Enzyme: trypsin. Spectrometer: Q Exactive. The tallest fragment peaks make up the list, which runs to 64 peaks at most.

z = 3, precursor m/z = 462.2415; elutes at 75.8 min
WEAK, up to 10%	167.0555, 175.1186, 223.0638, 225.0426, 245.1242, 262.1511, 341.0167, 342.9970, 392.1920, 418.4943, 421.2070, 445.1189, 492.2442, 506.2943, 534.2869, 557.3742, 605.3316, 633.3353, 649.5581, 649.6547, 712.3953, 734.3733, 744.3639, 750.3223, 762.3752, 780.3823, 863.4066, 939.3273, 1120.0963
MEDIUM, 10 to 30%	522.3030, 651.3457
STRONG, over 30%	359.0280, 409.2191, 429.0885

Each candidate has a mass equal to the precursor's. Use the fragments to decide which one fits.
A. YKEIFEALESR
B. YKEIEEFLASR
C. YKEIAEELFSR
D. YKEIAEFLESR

Answer: C

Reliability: very high, 99%
Fragment matches:
* 175.1186 = y1
* 245.1242 = y2-NH3
* 262.1511 = y2
* 392.1920 = y3-NH3
* 409.2191 = y3
* 421.2070 = b3
* 506.2943 = a4
* 522.3030 = y4
* 534.2869 = b4
* 605.3316 = b5
* 633.3353 = y5-H2O
* 651.3457 = y5
* 734.3733 = b6
* 762.3752 = y6-H2O
* 780.3823 = y6
* 863.4066 = b7